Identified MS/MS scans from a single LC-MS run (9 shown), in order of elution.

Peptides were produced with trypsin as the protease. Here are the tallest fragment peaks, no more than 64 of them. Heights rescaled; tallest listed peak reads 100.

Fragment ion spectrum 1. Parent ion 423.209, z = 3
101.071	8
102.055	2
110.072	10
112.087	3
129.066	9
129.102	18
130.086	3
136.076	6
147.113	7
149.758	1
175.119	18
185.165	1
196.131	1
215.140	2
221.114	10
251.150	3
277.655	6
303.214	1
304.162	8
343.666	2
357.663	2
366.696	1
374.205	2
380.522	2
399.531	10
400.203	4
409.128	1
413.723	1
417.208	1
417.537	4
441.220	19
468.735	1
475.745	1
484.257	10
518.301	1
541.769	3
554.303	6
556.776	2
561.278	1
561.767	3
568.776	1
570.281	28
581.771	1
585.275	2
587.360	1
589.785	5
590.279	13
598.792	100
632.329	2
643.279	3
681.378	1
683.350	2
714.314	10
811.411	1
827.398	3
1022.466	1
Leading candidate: AGGDRQELHER
Est. probability: 99%
Competing matches: none found
Mods: none | Intensity explained: 82% | Bonds covered: 10 of 10
Ion assignments:
101.071	8	a2
102.055	2	immonium E
110.072	10	immonium H
112.087	3	immonium R-NH3
129.066	9	b2
129.102	18	unassigned
130.086	3	unassigned
136.076	6	unassigned
147.113	7	unassigned
149.758	1	unassigned
175.119	18	y1
185.165	1	unassigned
196.131	1	unassigned
215.140	2	unassigned
221.114	10	y3++
251.150	3	LH internal
277.655	6	y4++
303.214	1	unassigned
304.162	8	y2
343.666	2	unassigned
357.663	2	b7++
366.696	1	unassigned
374.205	2	unassigned
380.522	2	y9+++
399.531	10	y10+++
400.203	4	unassigned
409.128	1	unassigned
413.723	1	unassigned
417.208	1	prec-H2O+++
417.537	4	prec-NH3+++
441.220	19	y3
468.735	1	unassigned
475.745	1	y7-NH3++
484.257	10	y7++
518.301	1	unassigned
541.769	3	y8++
554.303	6	y4
556.776	2	unassigned
561.278	1	y9-H2O++
561.767	3	y9-NH3++
568.776	1	unassigned
570.281	28	y9++
581.771	1	unassigned
585.275	2	b6
587.360	1	unassigned
589.785	5	y10-H2O++
590.279	13	y10-NH3++
598.792	100	y10++
632.329	2	unassigned
643.279	3	unassigned
681.378	1	unassigned
683.350	2	y5
714.314	10	b7
811.411	1	y6
827.398	3	b8
1022.466	1	unassigned

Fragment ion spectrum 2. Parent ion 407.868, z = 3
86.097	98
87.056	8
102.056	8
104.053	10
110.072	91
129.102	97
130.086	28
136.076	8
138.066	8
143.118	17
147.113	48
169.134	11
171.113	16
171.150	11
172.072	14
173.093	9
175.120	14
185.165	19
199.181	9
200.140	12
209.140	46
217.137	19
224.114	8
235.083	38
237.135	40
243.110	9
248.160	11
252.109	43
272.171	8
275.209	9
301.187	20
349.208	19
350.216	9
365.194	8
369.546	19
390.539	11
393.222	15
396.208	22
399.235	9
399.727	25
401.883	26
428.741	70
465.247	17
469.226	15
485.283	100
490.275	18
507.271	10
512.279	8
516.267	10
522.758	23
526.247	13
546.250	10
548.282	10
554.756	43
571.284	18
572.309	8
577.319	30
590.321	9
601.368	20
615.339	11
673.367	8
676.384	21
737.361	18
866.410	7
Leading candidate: LGNAETEGM[+15.9949]RK
Est. probability: 99%
Competing matches: none found
Mods: oxidation on M9 | Intensity explained: 33% | Bonds covered: 7 of 10
Ion assignments:
86.097	98	immonium L/I
87.056	8	immonium N
102.056	8	immonium E
104.053	10	immonium M
110.072	91	unassigned
129.102	97	y1-H2O
130.086	28	y1-NH3
136.076	8	unassigned
138.066	8	unassigned
143.118	17	a2
147.113	48	y1
169.134	11	unassigned
171.113	16	b2
171.150	11	unassigned
172.072	14	unassigned
173.093	9	unassigned
175.120	14	unassigned
185.165	19	unassigned
199.181	9	unassigned
200.140	12	unassigned
209.140	46	unassigned
217.137	19	unassigned
224.114	8	unassigned
235.083	38	unassigned
237.135	40	unassigned
243.110	9	GNA internal
248.160	11	unassigned
252.109	43	unassigned
272.171	8	unassigned
275.209	9	unassigned
301.187	20	unassigned
349.208	19	unassigned
350.216	9	unassigned
365.194	8	unassigned
369.546	19	unassigned
390.539	11	unassigned
393.222	15	unassigned
396.208	22	unassigned
399.235	9	unassigned
399.727	25	unassigned
401.883	26	unassigned
428.741	70	unassigned
465.247	17	unassigned
469.226	15	y8++
485.283	100	unassigned
490.275	18	unassigned
507.271	10	y4
512.279	8	unassigned
516.267	10	unassigned
522.758	23	y10-CH4SO++
526.247	13	y9++
546.250	10	unassigned
548.282	10	unassigned
554.756	43	y10++
571.284	18	unassigned
572.309	8	unassigned
577.319	30	unassigned
590.321	9	unassigned
601.368	20	unassigned
615.339	11	unassigned
673.367	8	y6-CH4SO
676.384	21	unassigned
737.361	18	y6
866.410	7	y7

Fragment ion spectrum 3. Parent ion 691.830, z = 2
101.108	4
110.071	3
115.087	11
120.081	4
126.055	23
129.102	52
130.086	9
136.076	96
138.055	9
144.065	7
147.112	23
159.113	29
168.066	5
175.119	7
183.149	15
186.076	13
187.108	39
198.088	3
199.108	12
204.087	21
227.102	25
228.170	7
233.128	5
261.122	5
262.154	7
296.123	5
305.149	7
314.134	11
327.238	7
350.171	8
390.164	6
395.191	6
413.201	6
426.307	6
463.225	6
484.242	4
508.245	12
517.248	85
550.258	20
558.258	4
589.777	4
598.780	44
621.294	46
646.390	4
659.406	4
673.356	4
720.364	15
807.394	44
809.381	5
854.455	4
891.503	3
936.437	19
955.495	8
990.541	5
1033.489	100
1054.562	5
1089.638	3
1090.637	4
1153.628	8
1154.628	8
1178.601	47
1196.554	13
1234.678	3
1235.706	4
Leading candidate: SVYPESVASSNSR
Est. probability: 99%
Competing matches: none found
Mods: none | Intensity explained: 66% | Bonds covered: 10 of 12
Ion assignments:
101.108	4	unassigned
110.071	3	unassigned
115.087	11	unassigned
120.081	4	unassigned
126.055	23	unassigned
129.102	52	unassigned
130.086	9	unassigned
136.076	96	immonium Y
138.055	9	unassigned
144.065	7	unassigned
147.112	23	unassigned
159.113	29	a2
168.066	5	unassigned
175.119	7	y1
183.149	15	unassigned
186.076	13	unassigned
187.108	39	b2
198.088	3	unassigned
199.108	12	PE-CO internal
204.087	21	unassigned
227.102	25	PE internal
228.170	7	unassigned
233.128	5	YP-CO internal
261.122	5	YP internal
262.154	7	y2
296.123	5	PES-H2O internal
305.149	7	unassigned
314.134	11	PES internal
327.238	7	unassigned
350.171	8	b3
390.164	6	YPE internal
395.191	6	y8-H2O++
413.201	6	PESV internal
426.307	6	unassigned
463.225	6	y4
484.242	4	PESVA internal
508.245	12	y10-H2O++
517.248	85	y10++
550.258	20	y5
558.258	4	b5-H2O
589.777	4	y11-H2O++
598.780	44	y11++
621.294	46	y6
646.390	4	unassigned
659.406	4	unassigned
673.356	4	unassigned
720.364	15	y7
807.394	44	y8
809.381	5	unassigned
854.455	4	unassigned
891.503	3	unassigned
936.437	19	y9
955.495	8	unassigned
990.541	5	unassigned
1033.489	100	y10
1054.562	5	unassigned
1089.638	3	unassigned
1090.637	4	unassigned
1153.628	8	unassigned
1154.628	8	unassigned
1178.601	47	unassigned
1196.554	13	y11
1234.678	3	unassigned
1235.706	4	unassigned

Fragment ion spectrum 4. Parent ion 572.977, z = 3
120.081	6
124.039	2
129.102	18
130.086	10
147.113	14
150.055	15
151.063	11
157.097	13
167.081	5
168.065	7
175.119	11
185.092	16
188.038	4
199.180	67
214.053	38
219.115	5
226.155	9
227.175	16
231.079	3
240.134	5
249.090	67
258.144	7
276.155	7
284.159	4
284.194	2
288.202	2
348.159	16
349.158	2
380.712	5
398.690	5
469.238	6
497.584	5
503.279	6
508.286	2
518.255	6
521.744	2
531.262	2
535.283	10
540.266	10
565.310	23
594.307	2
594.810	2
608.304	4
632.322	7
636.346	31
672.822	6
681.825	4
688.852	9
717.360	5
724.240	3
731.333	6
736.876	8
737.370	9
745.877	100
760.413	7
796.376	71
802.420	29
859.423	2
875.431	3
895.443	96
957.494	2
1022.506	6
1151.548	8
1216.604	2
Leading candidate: LLGGPKEFDKENIEK
Est. probability: 99%
Competing matches: none found
Mods: none | Intensity explained: 40% | Bonds covered: 12 of 14
Ion assignments:
120.081	6	immonium F
124.039	2	unassigned
129.102	18	y1-H2O
130.086	10	y1-NH3
147.113	14	y1
150.055	15	unassigned
151.063	11	unassigned
157.097	13	unassigned
167.081	5	unassigned
168.065	7	unassigned
175.119	11	unassigned
185.092	16	unassigned
188.038	4	unassigned
199.180	67	a2
214.053	38	unassigned
219.115	5	unassigned
226.155	9	unassigned
227.175	16	b2
231.079	3	unassigned
240.134	5	unassigned
249.090	67	unassigned
258.144	7	y2-H2O
276.155	7	y2
284.159	4	unassigned
284.194	2	b3
288.202	2	unassigned
348.159	16	unassigned
349.158	2	unassigned
380.712	5	y6++
398.690	5	unassigned
469.238	6	unassigned
497.584	5	y13+++
503.279	6	y4
508.286	2	unassigned
518.255	6	unassigned
521.744	2	unassigned
531.262	2	unassigned
535.283	10	unassigned
540.266	10	unassigned
565.310	23	unassigned
594.307	2	unassigned
594.810	2	unassigned
608.304	4	unassigned
632.322	7	y5
636.346	31	unassigned
672.822	6	unassigned
681.825	4	unassigned
688.852	9	y11++
717.360	5	y12++
724.240	3	unassigned
731.333	6	unassigned
736.876	8	y13-H2O++
737.370	9	y13-NH3++
745.877	100	y13++
760.413	7	y6
796.376	71	unassigned
802.420	29	y14++
859.423	2	unassigned
875.431	3	y7
895.443	96	unassigned
957.494	2	b9
1022.506	6	y8
1151.548	8	y9
1216.604	2	unassigned
Further peaks fit a co-eluting peptide: TM[+15.9949]VC[+57.0215]AGGYIR [z=2] - 175.119 is y1 | 249.090 is b2 | 288.202 is y2 | 348.159 is b3 | 508.286 is y4 | 636.346 is y6 | 796.376 is y7 | 895.443 is y8

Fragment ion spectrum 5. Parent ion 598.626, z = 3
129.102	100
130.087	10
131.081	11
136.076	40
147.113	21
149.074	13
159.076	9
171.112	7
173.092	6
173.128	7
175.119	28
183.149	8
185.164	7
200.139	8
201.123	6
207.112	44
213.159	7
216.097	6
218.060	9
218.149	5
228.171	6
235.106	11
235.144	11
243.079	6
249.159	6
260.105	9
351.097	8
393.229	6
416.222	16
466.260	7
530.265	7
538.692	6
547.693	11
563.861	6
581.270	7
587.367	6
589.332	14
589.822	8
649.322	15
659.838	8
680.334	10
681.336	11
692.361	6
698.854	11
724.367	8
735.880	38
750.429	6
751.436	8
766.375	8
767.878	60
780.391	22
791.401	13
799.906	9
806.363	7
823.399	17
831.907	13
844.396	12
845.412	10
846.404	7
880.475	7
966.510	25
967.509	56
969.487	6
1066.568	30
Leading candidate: SFYVGDGVKEEDIHAK
Est. probability: 90%
Competing matches: none found
Mods: none | Intensity explained: 35% | Bonds covered: 6 of 15
Ion assignments:
129.102	100	y1-H2O
130.087	10	y1-NH3
131.081	11	unassigned
136.076	40	immonium Y
147.113	21	y1
149.074	13	unassigned
159.076	9	unassigned
171.112	7	unassigned
173.092	6	unassigned
173.128	7	unassigned
175.119	28	unassigned
183.149	8	unassigned
185.164	7	unassigned
200.139	8	y2-H2O
201.123	6	y2-NH3
207.112	44	a2
213.159	7	unassigned
216.097	6	unassigned
218.060	9	unassigned
218.149	5	y2
228.171	6	unassigned
235.106	11	b2
235.144	11	unassigned
243.079	6	unassigned
249.159	6	unassigned
260.105	9	unassigned
351.097	8	unassigned
393.229	6	unassigned
416.222	16	unassigned
466.260	7	unassigned
530.265	7	unassigned
538.692	6	unassigned
547.693	11	unassigned
563.861	6	unassigned
581.270	7	unassigned
587.367	6	unassigned
589.332	14	unassigned
589.822	8	unassigned
649.322	15	y12++
659.838	8	unassigned
680.334	10	unassigned
681.336	11	unassigned
692.361	6	unassigned
698.854	11	y13++
724.367	8	unassigned
735.880	38	unassigned
750.429	6	unassigned
751.436	8	unassigned
766.375	8	unassigned
767.878	60	unassigned
780.391	22	y14++
791.401	13	unassigned
799.906	9	unassigned
806.363	7	unassigned
823.399	17	y7-H2O
831.907	13	unassigned
844.396	12	unassigned
845.412	10	y15-NH3++
846.404	7	unassigned
880.475	7	unassigned
966.510	25	unassigned
967.509	56	unassigned
969.487	6	y8
1066.568	30	unassigned

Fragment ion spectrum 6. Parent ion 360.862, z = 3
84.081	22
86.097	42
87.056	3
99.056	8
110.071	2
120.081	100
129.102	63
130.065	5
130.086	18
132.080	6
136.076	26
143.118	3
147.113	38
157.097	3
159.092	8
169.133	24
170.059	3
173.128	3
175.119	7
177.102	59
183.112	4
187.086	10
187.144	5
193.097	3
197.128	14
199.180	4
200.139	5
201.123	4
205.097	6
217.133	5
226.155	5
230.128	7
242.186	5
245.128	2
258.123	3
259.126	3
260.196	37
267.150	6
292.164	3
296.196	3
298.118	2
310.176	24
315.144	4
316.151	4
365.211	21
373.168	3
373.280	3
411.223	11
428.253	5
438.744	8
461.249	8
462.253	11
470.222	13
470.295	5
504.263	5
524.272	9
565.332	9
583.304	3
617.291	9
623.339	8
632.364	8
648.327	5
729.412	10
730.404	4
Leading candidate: GFFPKEDLK
Est. probability: 99%
Competing matches: none found
Mods: none | Intensity explained: 63% | Bonds covered: 6 of 8
Ion assignments:
84.081	22	immonium K-NH3
86.097	42	immonium L/I
87.056	3	unassigned
99.056	8	unassigned
110.071	2	unassigned
120.081	100	immonium F
129.102	63	y1-H2O
130.065	5	unassigned
130.086	18	y1-NH3
132.080	6	unassigned
136.076	26	unassigned
143.118	3	unassigned
147.113	38	y1
157.097	3	unassigned
159.092	8	unassigned
169.133	24	unassigned
170.059	3	unassigned
173.128	3	unassigned
175.119	7	unassigned
177.102	59	a2
183.112	4	unassigned
187.086	10	b2-H2O
187.144	5	unassigned
193.097	3	unassigned
197.128	14	unassigned
199.180	4	unassigned
200.139	5	unassigned
201.123	4	unassigned
205.097	6	b2
217.133	5	FP-CO internal
226.155	5	PK internal
230.128	7	unassigned
242.186	5	y2-H2O
245.128	2	FP internal
258.123	3	unassigned
259.126	3	unassigned
260.196	37	y2
267.150	6	unassigned
292.164	3	unassigned
296.196	3	unassigned
298.118	2	unassigned
310.176	24	unassigned
315.144	4	unassigned
316.151	4	unassigned
365.211	21	y6++
373.168	3	unassigned
373.280	3	unassigned
411.223	11	unassigned
428.253	5	unassigned
438.744	8	y7++
461.249	8	unassigned
462.253	11	unassigned
470.222	13	PKED internal
470.295	5	unassigned
504.263	5	y4
524.272	9	unassigned
565.332	9	unassigned
583.304	3	PKEDL internal
617.291	9	unassigned
623.339	8	unassigned
632.364	8	y5
648.327	5	unassigned
729.412	10	y6
730.404	4	unassigned

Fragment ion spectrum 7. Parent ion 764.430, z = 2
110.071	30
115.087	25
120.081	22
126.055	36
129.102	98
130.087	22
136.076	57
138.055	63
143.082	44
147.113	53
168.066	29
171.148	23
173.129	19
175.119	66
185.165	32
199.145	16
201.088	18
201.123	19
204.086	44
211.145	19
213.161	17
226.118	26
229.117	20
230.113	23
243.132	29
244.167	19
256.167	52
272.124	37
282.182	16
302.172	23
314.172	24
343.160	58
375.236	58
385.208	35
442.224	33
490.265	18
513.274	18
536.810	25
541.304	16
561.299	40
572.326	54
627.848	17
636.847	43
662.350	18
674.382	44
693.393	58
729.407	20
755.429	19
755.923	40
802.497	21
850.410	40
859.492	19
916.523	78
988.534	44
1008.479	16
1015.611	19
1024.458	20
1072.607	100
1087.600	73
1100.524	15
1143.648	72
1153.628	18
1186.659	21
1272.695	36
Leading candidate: AALEAGVNKLADTVR
Est. probability: 99%
Competing matches: none found
Mods: none | Intensity explained: 48% | Bonds covered: 12 of 14
Ion assignments:
110.071	30	unassigned
115.087	25	a2
120.081	22	unassigned
126.055	36	unassigned
129.102	98	unassigned
130.087	22	unassigned
136.076	57	unassigned
138.055	63	unassigned
143.082	44	b2
147.113	53	unassigned
168.066	29	unassigned
171.148	23	unassigned
173.129	19	TV-CO internal
175.119	66	y1
185.165	32	unassigned
199.145	16	unassigned
201.088	18	EA internal
201.123	19	TV internal
204.086	44	unassigned
211.145	19	unassigned
213.161	17	unassigned
226.118	26	unassigned
229.117	20	unassigned
230.113	23	unassigned
243.132	29	LE internal
244.167	19	unassigned
256.167	52	b3
272.124	37	unassigned
282.182	16	unassigned
302.172	23	unassigned
314.172	24	ALE internal
343.160	58	unassigned
375.236	58	y3
385.208	35	b4
442.224	33	unassigned
490.265	18	y4
513.274	18	b6
536.810	25	y10++
541.304	16	unassigned
561.299	40	y5
572.326	54	y11++
627.848	17	b13++
636.847	43	y12++
662.350	18	unassigned
674.382	44	y6
693.393	58	y13++
729.407	20	unassigned
755.429	19	prec-H2O++
755.923	40	prec-NH3++
802.497	21	unassigned
850.410	40	unassigned
859.492	19	unassigned
916.523	78	y8
988.534	44	unassigned
1008.479	16	unassigned
1015.611	19	unassigned
1024.458	20	unassigned
1072.607	100	y10
1087.600	73	unassigned
1100.524	15	unassigned
1143.648	72	y11
1153.628	18	b12
1186.659	21	unassigned
1272.695	36	y12

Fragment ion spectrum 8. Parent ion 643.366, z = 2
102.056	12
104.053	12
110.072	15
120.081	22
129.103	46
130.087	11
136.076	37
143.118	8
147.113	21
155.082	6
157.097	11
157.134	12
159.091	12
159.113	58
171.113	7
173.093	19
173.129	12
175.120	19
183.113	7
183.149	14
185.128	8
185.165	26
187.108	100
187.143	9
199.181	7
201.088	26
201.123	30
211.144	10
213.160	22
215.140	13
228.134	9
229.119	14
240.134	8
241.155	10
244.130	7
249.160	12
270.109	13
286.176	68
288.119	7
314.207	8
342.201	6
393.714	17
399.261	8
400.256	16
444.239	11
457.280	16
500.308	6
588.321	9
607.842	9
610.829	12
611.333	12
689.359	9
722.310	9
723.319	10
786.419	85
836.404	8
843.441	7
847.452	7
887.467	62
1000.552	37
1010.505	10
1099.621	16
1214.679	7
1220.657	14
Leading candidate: SVVLTPTMGPGVK
Est. probability: 90%
Competing matches: none found
Mods: none | Intensity explained: 59% | Bonds covered: 8 of 12
Ion assignments:
102.056	12	unassigned
104.053	12	immonium M
110.072	15	unassigned
120.081	22	unassigned
129.103	46	y1-H2O
130.087	11	y1-NH3
136.076	37	unassigned
143.118	8	unassigned
147.113	21	y1
155.082	6	GP internal
157.097	11	GV internal
157.134	12	unassigned
159.091	12	unassigned
159.113	58	a2
171.113	7	unassigned
173.093	19	unassigned
173.129	12	unassigned
175.120	19	unassigned
183.113	7	unassigned
183.149	14	unassigned
185.128	8	unassigned
185.165	26	VL-CO internal
187.108	100	b2
187.143	9	LT-CO internal
199.181	7	unassigned
201.088	26	unassigned
201.123	30	unassigned
211.144	10	unassigned
213.160	22	VL internal
215.140	13	LT internal
228.134	9	unassigned
229.119	14	unassigned
240.134	8	unassigned
241.155	10	unassigned
244.130	7	unassigned
249.160	12	unassigned
270.109	13	unassigned
286.176	68	b3
288.119	7	unassigned
314.207	8	VLT internal
342.201	6	unassigned
393.714	17	y8++
399.261	8	b4
400.256	16	y4
444.239	11	y9++
457.280	16	y5
500.308	6	b5
588.321	9	y6
607.842	9	unassigned
610.829	12	unassigned
611.333	12	unassigned
689.359	9	unassigned
722.310	9	unassigned
723.319	10	unassigned
786.419	85	y8
836.404	8	unassigned
843.441	7	unassigned
847.452	7	unassigned
887.467	62	y9
1000.552	37	y10
1010.505	10	unassigned
1099.621	16	y11
1214.679	7	unassigned
1220.657	14	unassigned

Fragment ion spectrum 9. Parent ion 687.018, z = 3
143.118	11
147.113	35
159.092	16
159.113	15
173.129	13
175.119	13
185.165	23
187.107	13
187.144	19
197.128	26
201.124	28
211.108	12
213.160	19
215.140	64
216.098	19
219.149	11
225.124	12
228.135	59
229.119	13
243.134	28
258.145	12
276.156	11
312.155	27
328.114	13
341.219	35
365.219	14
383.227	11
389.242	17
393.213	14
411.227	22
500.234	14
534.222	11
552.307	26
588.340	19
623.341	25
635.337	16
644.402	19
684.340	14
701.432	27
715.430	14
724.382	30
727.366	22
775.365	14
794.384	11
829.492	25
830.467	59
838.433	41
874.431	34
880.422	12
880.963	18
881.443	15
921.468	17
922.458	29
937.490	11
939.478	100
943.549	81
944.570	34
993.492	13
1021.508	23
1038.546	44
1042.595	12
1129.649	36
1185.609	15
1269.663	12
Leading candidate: VQLVGDDFFVTNTAYLEK
Est. probability: 99%
Competing matches: none found
Mods: none | Intensity explained: 39% | Bonds covered: 13 of 17
Ion assignments:
143.118	11	unassigned
147.113	35	y1
159.092	16	unassigned
159.113	15	unassigned
173.129	13	unassigned
175.119	13	unassigned
185.165	23	unassigned
187.107	13	unassigned
187.144	19	unassigned
197.128	26	unassigned
201.124	28	unassigned
211.108	12	b2-NH3
213.160	19	unassigned
215.140	64	unassigned
216.098	19	unassigned
219.149	11	unassigned
225.124	12	unassigned
228.135	59	b2
229.119	13	unassigned
243.134	28	unassigned
258.145	12	y2-H2O
276.156	11	y2
312.155	27	unassigned
328.114	13	unassigned
341.219	35	b3
365.219	14	unassigned
383.227	11	unassigned
389.242	17	y3
393.213	14	unassigned
411.227	22	unassigned
500.234	14	unassigned
534.222	11	unassigned
552.307	26	y4
588.340	19	unassigned
623.341	25	y5
635.337	16	unassigned
644.402	19	unassigned
684.340	14	unassigned
701.432	27	unassigned
715.430	14	unassigned
724.382	30	y6
727.366	22	b7
775.365	14	unassigned
794.384	11	unassigned
829.492	25	unassigned
830.467	59	unassigned
838.433	41	y7
874.431	34	b8
880.422	12	unassigned
880.963	18	unassigned
881.443	15	unassigned
921.468	17	y8-H2O
922.458	29	y8-NH3
937.490	11	unassigned
939.478	100	y8
943.549	81	unassigned
944.570	34	unassigned
993.492	13	unassigned
1021.508	23	b9
1038.546	44	y9
1042.595	12	unassigned
1129.649	36	unassigned
1185.609	15	y10
1269.663	12	unassigned
Further peaks fit a co-eluting peptide: ELSVLELNDLVK [z=2] - 243.134 is b2 | 588.340 is y5 | 830.467 is y7 | 943.549 is y8 | 1129.649 is y10